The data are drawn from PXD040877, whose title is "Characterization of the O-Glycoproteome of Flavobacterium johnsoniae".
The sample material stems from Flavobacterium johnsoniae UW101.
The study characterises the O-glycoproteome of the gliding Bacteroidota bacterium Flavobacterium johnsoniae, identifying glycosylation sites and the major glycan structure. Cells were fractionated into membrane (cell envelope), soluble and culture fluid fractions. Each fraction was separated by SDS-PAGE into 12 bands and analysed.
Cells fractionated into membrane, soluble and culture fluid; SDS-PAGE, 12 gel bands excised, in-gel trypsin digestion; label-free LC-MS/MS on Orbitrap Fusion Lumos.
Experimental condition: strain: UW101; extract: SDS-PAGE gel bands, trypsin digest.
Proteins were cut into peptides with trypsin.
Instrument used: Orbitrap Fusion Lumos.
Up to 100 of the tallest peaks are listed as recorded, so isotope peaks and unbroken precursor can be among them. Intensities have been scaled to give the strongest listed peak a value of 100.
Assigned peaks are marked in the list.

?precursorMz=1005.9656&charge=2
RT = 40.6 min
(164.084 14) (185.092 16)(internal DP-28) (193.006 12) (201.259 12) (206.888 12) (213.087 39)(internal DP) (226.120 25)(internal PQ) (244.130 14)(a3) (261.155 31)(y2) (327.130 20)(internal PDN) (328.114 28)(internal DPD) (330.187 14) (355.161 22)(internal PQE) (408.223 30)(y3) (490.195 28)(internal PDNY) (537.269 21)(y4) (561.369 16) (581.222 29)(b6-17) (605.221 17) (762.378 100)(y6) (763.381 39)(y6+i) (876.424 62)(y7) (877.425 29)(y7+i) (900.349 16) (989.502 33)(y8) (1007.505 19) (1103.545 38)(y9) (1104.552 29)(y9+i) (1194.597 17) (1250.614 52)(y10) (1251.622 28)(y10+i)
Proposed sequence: GVDPDNYFNINPQEFNK [near certain, 99%]
PTMs: none; Formula: C90H127N23O30; Precursor mass error: +2.3 ppm; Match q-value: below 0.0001; From protein: Uncharacterized protein (Fjoh_2067, A5FI73); Location: 450-466; Order not shown by the fragments: G1-Y7, P12-Q13, N16-K17